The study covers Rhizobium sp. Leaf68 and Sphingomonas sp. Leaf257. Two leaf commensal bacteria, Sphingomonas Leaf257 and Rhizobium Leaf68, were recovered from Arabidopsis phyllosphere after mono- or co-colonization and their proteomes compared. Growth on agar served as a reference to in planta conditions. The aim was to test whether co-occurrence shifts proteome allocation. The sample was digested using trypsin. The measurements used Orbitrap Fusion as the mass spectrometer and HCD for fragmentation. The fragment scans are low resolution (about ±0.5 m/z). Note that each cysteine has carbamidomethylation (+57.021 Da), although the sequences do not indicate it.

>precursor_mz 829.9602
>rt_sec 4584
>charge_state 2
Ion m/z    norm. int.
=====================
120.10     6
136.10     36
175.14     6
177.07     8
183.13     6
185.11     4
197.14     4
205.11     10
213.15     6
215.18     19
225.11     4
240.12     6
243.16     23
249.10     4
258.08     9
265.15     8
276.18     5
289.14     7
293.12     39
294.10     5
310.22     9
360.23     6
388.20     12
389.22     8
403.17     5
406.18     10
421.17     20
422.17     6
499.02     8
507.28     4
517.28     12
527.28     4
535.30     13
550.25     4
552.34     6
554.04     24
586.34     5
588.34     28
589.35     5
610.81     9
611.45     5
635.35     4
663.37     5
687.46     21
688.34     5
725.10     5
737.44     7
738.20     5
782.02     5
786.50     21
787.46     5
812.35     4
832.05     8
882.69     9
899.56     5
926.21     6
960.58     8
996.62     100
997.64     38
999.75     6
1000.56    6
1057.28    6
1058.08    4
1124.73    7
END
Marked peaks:
* 996.62 = y9
* 997.64 = y9 iso1
* 136.10 = Y immonium
* 588.34 = y5
* 554.04 = y10-H2O^2
* 243.16 = b2
* 786.50 = y7
* 687.46 = y6
* 215.18 = a2
* 535.30 = b4
* 388.20 = b3-H2O
* 517.28 = y4
* 406.18 = b3
* 389.22 = y3
* 499.02 = y9^2
* 175.14 = y1
* 688.34 = y6 iso1
* 663.37 = b5
* 589.35 = y5 iso1
* 899.56 = y8
* 787.46 = y7 iso1
* 225.11 = b2-H2O
* 635.35 = a5
* 507.28 = a4
Call: EIYEQPIVVAQTLR (99%)
Modifications: none | Elemental formula: C75H123N19O23 | Calculated mass: 1657.9039 Da | Precursor error: +1.2 ppm | Intensity explained: 59% | Backbone bonds with an ion: 11 of 13